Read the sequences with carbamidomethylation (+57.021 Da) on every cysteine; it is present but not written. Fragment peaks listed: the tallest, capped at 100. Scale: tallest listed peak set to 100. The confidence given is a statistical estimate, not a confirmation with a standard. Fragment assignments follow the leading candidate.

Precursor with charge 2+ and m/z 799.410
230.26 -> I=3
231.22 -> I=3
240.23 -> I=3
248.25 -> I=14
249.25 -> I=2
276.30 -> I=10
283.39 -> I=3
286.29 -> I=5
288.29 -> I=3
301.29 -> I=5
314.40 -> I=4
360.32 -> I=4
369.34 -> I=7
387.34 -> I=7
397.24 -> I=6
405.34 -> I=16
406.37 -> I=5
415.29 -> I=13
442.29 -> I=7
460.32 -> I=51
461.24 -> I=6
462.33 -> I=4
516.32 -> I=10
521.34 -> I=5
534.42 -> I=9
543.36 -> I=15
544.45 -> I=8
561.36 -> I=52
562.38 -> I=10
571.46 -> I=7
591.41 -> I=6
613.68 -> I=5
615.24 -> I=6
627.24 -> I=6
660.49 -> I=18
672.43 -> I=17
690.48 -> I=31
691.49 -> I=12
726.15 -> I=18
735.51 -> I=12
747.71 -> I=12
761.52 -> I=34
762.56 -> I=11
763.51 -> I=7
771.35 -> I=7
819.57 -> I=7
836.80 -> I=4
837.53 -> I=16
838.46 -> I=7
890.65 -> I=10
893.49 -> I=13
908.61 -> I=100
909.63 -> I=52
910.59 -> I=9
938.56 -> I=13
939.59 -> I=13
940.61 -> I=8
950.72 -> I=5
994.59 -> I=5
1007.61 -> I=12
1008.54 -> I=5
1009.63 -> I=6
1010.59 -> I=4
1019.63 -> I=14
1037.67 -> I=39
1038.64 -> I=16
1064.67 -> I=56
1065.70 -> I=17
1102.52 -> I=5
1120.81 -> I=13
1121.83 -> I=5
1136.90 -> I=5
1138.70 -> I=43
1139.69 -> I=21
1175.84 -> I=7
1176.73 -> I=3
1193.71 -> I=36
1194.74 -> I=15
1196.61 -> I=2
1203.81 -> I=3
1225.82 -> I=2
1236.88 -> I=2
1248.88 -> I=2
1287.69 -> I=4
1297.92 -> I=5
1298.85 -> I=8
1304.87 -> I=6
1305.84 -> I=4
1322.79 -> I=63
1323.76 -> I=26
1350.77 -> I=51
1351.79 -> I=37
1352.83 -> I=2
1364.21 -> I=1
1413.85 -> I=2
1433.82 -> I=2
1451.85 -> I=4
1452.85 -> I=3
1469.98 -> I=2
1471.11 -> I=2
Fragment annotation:
908.61,y8
1322.79,y12
1064.67,y10
561.36,y5
909.63,y8 isotope
460.32,y4
1350.77,b12
1138.70,b10
1037.67,b9
1351.79,b12 isotope
1193.71,y11
761.52,y7
690.48,b6
1323.76,y12 isotope
1139.69,b10 isotope
726.15,y13++
660.49,y6
1065.70,y10 isotope
672.43,b6-H2O
837.53,b7
1038.64,b9 isotope
405.34,b3
1194.74,y11 isotope
543.36,y5-H2O
1019.63,b9-H2O
248.25,y2 or a2
938.56,b8
1007.61,y9
691.49,b6 isotope
762.56,y7 isotope
276.30,b2
562.38,y5 isotope
516.32,b4-H2O
890.65,y8-H2O
534.42,b4
838.46,b7 isotope
387.34,b3-H2O
442.29,y4-H2O
819.57,b7-H2O
591.41,b5
461.24,y4 isotope
1009.63,a9
406.37,b3 isotope
1008.54,y9 isotope
1451.85,b13
231.22,y2-NH3
230.26,y2-H2O
1452.85,b13 isotope
Peptide matches:
  FKEEGVFTVTPDTK (confidence 99%)
Modified residues: none | Formula: C73H112N16O24 | Backbone bonds with an ion: 12 of 13 | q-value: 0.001 | Termini: one end was not made by the enzyme

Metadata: Species of origin: Homo sapiens. Conditions of this sample: strain: MDA-MB-231; material: cells; extract: avidin pulldown of biotinylated proteins. Proteolysis: trypsin. Measurements were performed with LTQ Orbitrap Velos as the instrument. Fragment m/z values are accurate only to about 0.5.